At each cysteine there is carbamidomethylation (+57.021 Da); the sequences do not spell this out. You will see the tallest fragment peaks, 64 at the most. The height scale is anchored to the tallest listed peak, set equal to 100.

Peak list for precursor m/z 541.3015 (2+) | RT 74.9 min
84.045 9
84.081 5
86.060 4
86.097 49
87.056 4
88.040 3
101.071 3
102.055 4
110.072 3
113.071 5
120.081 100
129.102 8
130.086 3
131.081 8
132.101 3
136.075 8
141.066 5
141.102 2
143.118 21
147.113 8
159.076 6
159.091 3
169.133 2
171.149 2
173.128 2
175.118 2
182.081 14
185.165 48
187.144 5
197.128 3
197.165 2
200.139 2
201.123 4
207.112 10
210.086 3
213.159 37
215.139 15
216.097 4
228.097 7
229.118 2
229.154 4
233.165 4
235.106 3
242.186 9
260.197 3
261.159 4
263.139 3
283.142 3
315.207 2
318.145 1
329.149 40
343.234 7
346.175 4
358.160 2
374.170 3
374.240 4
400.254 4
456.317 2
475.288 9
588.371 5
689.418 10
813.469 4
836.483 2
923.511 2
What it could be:
1) GTSFTITNLK - 90%
PTMs: none
Elemental formula: C48H80N12O16
Error: +6.4 ppm
Bond coverage: 8 of 9
Protein match: Titin isoform X1 (ttn.1, A0AC58GHJ4)
Organism: Danio rerio
Neutral mass: 1080.588 Da
Stretches of unproven order: G1-T2
Fragment matches:
- 84.081: imm. K-NH3
- 86.097: imm. L/I
- 87.056: imm. N
- 120.081: imm. F
- 129.102: y1-H2O
- 130.086: y1-NH3
- 131.081: a2
- 141.066: b2-H2O
- 147.113: y1
- 159.076: b2
- 228.097: b3-H2O
- 242.186: y2-H2O
- 260.197: y2
- 374.240: y3
- 475.288: y4
- 588.371: y5
- 689.418: y6
- 836.483: y7
- 923.511: y8

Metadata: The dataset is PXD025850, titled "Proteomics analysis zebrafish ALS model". The sample was taken from Danio rerio. The peptides come from proteins digested with trypsin. Which instrument? Q Exactive.